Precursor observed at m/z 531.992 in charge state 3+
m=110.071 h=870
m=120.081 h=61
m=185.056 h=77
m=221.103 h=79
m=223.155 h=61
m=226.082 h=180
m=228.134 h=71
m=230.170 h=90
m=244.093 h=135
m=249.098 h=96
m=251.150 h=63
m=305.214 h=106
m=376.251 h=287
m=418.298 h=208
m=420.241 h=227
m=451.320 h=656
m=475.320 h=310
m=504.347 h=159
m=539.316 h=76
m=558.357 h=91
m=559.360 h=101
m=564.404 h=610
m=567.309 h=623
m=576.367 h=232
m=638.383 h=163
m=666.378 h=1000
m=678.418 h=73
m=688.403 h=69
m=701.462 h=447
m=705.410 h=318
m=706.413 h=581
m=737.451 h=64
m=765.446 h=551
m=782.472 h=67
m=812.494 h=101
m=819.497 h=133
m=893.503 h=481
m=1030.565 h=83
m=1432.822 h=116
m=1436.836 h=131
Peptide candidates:
1. [TMTpro]-DFVVQHLK[TMTpro]: confident
Modified residues: a TMTpro tag on the N-terminus and a TMTpro tag on K8
Molecular formula: C62[13C]14H122N14[15N]4O18
Calculated monoisotopic mass: 1592.9536 Da
Matched intensity: 64%
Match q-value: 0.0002
Source protein: Sushi domain containing 2 (Susd2, A0A0G2K0Q8)
Residues: 75-82
Protein's organism: Rattus norvegicus
Stretches of unproven order: none
Labelled peaks: b3 (666.378); immonium H (110.071); y1 (451.320); b2 (567.309); y2 (564.404); b4 (765.446); b5 (893.503); y3 (701.462); b1 (420.241); a3 (638.383); cleaved tag (305.214); y4-17 (812.494); b6 (1030.565); a2 (539.316); internal VQ (228.134); a4 (737.451); internal HL (251.150); internal HL-28 (223.155); immonium F (120.081)

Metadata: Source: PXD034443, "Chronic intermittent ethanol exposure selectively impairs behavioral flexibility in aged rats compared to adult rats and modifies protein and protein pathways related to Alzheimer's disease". Sample: Rattus norvegicus. Sample details: material: hippocampus; time: aged (70 weeks old at start); tmt mix: ethanol gavage and water gavage rats; fraction: 10. Proteolysis: trypsin. For these measurements the instrument was Q Exactive HF.